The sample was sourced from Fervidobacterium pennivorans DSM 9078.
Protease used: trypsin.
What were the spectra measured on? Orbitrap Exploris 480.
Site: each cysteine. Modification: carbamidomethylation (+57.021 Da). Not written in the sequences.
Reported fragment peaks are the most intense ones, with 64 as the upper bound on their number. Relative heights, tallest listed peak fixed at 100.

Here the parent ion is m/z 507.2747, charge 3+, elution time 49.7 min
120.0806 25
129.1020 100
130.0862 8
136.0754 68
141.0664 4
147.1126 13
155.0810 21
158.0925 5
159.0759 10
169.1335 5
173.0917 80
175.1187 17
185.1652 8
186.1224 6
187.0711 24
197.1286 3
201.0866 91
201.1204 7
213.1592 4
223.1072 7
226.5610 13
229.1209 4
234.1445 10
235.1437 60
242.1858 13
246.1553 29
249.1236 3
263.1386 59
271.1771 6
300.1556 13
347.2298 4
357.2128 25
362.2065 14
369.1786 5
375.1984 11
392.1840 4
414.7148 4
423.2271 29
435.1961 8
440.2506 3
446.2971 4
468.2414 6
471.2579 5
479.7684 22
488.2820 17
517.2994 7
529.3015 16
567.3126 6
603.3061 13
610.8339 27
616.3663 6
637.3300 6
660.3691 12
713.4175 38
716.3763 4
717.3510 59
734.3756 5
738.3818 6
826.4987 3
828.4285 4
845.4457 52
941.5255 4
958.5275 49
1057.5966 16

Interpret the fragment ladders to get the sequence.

Precursor m/z = 507.2747, charge = 3+, neutral mass = 1518.802 Da.

The y ladder begins at 19.018 (water plus a proton) and is read from the C-terminus:
y1 175.1187: +156.1009 = R
y2 246.1553: +71.0366 = A
y3 375.1984: +129.0431 = E
y4 488.2820: +113.0836 = L/I
y5 603.3061: +115.0241 = D
y6 717.3510: +114.0449 = N
y7 845.4457: +128.0947 = K
y8 958.5275: +113.0818 = L/I
y9 1057.5966: +99.0691 = V
Last y ion to whole peptide (MH+): 462.21 = a stretch of undetermined residues

Starting from a proton (1.007), the b series reads from the N-terminus:
b2 201.0866: +200.0793 = a gap, perhaps A + E
b3 300.1556: +99.0690 = V

From b 300.1556, y 1057.5966 and the neutral mass: 163.06 = Y

That gives {200.0793}VYVLKNDLEAR; these steps do not settle the rest. Read L as L or I.

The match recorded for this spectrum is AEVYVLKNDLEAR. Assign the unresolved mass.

The gap of 200.0793 is AE, calculated 200.080.
The peptide's calculated mass is 1518.804 Da.

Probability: 0.99
Fragment annotation: 175.1187 (y1), 246.1553 (y2), 375.1984 (y3), 488.2820 (y4), 603.3061 (y5), 717.3510 (y6), 845.4457 (y7), 423.2271 (y7^2+), 958.5275 (y8), 479.7684 (y8^2+), 1057.5966 (y9), 529.3015 (y9^2+), 610.8339 (y10^2+), 660.3691 (y11^2+), 201.0866 (b2), 300.1556 (b3), 158.0925 (y1-NH3), 471.2579 (y4-NH3), 414.7148 (y7-NH3^2+), 716.3763 (y12-NH3^2+), 173.0917 (a2), 185.1652 (VL-CO internal), 213.1592 (VL internal), 235.1437 (VY-CO internal), 242.1858 (LK internal), 263.1386 (VY internal), 362.2065 (VYV internal), 392.1840 (EVY internal), 136.0754 (Imm-Y)